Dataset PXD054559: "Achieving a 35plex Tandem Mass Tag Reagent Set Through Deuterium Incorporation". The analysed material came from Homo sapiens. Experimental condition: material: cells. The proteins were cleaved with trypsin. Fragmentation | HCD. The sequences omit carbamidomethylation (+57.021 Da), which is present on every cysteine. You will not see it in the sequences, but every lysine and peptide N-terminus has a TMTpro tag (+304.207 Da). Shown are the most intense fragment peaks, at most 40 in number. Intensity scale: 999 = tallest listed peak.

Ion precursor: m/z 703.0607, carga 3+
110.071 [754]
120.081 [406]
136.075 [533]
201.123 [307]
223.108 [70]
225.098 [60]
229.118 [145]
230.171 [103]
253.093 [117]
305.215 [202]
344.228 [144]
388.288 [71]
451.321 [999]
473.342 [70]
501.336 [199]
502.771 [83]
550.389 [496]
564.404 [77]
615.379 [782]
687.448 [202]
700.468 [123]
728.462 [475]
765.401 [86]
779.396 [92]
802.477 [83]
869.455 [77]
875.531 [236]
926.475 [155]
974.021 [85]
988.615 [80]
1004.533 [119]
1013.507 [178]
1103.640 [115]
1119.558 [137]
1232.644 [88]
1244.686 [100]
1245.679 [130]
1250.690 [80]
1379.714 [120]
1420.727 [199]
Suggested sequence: PVNIFLDSDDHVK
Assignment confidence: 0.99
Modifications: only the fixed ones | Molecular formula: C83[13C]14H153N19[15N]4O28 | Theoretical neutral mass: 2106.1607 Da | Precursor mass error: -0.2 ppm | Cleavages seen: 10 of 12 | Neutral mass: 2106.160 Da | Residues the ladder does not order: P1-V2, S8-D9
Annotation:
110.071 [754] (imm. H)
120.081 [406] (imm. F)
136.075 [533] (?)
201.123 [307] (int. LD-28)
223.108 [70] (?)
225.098 [60] (int. DH-28)
229.118 [145] (int. LD)
230.171 [103] (?)
253.093 [117] (int. DH)
305.215 [202] (intact tag)
344.228 [144] (y3^2)
388.288 [71] (?)
451.321 [999] (y1)
473.342 [70] (a2)
501.336 [199] (b2)
502.771 [83] (y6^2)
550.389 [496] (y2)
564.404 [77] (?)
615.379 [782] (b3)
687.448 [202] (y3)
700.468 [123] (a4)
728.462 [475] (b4)
765.401 [86] (?)
779.396 [92] (b11^2)
802.477 [83] (y4)
869.455 [77] (?)
875.531 [236] (b5)
926.475 [155] (?)
974.021 [85] (?)
988.615 [80] (b6)
1004.533 [119] (y6)
1013.507 [178] (?)
1103.640 [115] (b7)
1119.558 [137] (y7)
1232.644 [88] (y8)
1244.686 [100] (?)
1245.679 [130] (?)
1250.690 [80] (?)
1379.714 [120] (y9)
1420.727 [199] (b10)